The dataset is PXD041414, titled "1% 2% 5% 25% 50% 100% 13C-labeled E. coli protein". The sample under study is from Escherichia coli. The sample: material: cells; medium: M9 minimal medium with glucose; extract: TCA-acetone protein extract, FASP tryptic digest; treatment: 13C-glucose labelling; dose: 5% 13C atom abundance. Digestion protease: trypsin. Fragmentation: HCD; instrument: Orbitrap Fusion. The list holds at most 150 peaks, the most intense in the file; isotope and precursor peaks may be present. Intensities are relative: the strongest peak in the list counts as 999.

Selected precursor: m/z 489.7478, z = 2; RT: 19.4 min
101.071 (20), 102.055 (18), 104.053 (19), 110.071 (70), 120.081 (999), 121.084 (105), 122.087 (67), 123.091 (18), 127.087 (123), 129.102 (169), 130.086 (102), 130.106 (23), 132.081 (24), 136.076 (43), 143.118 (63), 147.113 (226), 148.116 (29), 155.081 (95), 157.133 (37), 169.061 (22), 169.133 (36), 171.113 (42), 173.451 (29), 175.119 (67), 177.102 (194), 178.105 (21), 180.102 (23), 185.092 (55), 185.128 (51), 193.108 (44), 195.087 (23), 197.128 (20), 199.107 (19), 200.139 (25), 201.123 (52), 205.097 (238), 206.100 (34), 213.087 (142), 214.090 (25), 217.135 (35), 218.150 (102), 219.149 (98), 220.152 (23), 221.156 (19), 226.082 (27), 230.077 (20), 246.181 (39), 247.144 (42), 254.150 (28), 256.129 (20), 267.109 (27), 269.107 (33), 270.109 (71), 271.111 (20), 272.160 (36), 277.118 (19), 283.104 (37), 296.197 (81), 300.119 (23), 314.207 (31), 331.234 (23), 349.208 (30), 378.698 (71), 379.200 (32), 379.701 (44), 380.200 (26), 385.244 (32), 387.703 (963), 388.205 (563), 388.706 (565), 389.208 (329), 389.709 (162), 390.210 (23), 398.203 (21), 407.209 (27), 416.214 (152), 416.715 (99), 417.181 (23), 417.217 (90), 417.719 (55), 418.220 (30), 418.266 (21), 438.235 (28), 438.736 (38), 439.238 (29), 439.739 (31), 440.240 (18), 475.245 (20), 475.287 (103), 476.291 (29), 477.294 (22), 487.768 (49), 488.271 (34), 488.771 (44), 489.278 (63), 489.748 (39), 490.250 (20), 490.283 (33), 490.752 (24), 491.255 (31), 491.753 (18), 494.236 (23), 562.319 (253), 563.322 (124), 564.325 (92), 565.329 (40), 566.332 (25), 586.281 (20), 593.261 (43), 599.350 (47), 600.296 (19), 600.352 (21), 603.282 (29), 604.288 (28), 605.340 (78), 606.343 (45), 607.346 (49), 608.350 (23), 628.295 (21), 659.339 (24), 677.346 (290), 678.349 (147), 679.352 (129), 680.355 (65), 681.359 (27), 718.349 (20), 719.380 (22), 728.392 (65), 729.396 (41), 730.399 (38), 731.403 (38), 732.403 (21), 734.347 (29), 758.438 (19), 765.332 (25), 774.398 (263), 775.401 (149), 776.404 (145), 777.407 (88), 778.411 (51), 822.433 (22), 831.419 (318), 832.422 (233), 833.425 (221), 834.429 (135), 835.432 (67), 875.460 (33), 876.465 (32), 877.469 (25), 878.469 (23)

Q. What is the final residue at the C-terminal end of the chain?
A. Lysine, i.e. K.

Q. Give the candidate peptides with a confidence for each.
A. FGPDSGSLAK (0.99)

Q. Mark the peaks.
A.
mz,ion
120.081,imm F
121.084,imm F 13C
127.087,GP-28 internal
129.102,y1-18
130.086,y1-17
130.106,y1-18 13C
147.113,y1
148.116,y1 13C
155.081,GP internal
157.133,LA-28 internal
177.102,a2
178.105,a2 13C
185.092,PD-28 internal
185.128,LA internal
200.139,y2-18
201.123,y2-17
205.097,b2
206.100,b2 13C
213.087,PD internal
214.090,PD internal 13C
218.150,y2
254.150,SLA-18 internal
270.109,GPD internal
271.111,GPD internal 13C
272.160,SLA internal
300.119,PDS internal
314.207,y3-17
331.234,y3
378.698,y8-18^2
379.200,y8-18^2 13C
387.703,y8^2
388.205,y8^2 13C
388.706,y8^2 13C2
389.208,y8^2 13C3
407.209,y9-18^2
416.214,y9^2
416.715,y9^2 13C
417.217,y9^2 13C2
417.719,y9^2 13C3
418.266,y4
475.287,y5
476.291,y5 13C
489.748,parent^2
490.250,parent^2 13C
490.752,parent^2 13C2
562.319,y6
563.322,y6 13C
564.325,y6 13C2
565.329,y6 13C3
659.339,y7-18
677.346,y7
678.349,y7 13C
679.352,y7 13C2
680.355,y7 13C3
774.398,y8
775.401,y8 13C
776.404,y8 13C2
777.407,y8 13C3
831.419,y9
832.422,y9 13C
833.425,y9 13C2
834.429,y9 13C3

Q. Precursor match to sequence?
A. m/z (calc) = 489.7482; error = -0.8 ppm.

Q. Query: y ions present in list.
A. y1, y2, y3, y4, y5, y6, y7, y8 and y9.

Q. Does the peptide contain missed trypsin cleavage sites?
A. No.

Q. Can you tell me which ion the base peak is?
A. Peak at m/z 120.081, assigned imm F: the immonium ion of phenylalanine.